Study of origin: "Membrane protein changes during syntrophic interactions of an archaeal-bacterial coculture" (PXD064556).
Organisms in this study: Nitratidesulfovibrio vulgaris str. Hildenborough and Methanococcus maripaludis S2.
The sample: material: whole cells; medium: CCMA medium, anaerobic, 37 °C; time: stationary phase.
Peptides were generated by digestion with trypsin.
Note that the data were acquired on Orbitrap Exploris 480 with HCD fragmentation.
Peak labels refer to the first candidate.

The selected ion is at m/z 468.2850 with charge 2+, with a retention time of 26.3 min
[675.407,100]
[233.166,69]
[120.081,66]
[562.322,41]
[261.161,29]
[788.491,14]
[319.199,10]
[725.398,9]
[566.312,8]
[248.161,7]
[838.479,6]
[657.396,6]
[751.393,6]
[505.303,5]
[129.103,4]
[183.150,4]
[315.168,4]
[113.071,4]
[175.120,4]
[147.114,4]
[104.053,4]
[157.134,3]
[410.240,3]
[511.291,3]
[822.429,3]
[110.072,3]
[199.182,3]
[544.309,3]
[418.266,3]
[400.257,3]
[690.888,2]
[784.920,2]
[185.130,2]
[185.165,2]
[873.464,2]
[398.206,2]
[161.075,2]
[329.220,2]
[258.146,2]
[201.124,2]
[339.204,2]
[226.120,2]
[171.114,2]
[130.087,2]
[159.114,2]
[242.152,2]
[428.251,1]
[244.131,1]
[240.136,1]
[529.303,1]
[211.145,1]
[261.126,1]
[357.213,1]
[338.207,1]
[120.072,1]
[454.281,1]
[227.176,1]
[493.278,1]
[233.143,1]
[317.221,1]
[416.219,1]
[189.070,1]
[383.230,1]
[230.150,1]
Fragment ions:
m/z 120.081: Imm-F
m/z 129.103: y1-H2O
m/z 130.087: y1-NH3
m/z 147.114: y1
m/z 171.114: LG internal
m/z 199.182: LL-CO internal
m/z 201.124: y4-NH3 2+
m/z 226.120: GSV-H2O internal
m/z 227.176: LL internal
m/z 230.150: y2-H2O
m/z 233.166: a2
m/z 240.136: LGS-H2O internal
m/z 244.131: GSV internal
m/z 248.161: y2
m/z 258.146: LGS internal
m/z 261.161: b2
m/z 315.168: GSVA internal
m/z 319.199: y3
m/z 338.207: y7 2+
m/z 357.213: LGSV internal
m/z 400.257: y4-H2O
m/z 418.266: y4
m/z 505.303: y5
m/z 544.309: y6-H2O
m/z 562.322: y6
m/z 657.396: y7-H2O
m/z 675.407: y7
m/z 788.491: y8
Call: FLLGSVATK
Reliability: very high
Other contenders: none
Formula: C44H74N10O12
Precursor error: +7.1 ppm
Share of listed intensity explained: 81%
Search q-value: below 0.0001
Organism: Nitratidesulfovibrio vulgaris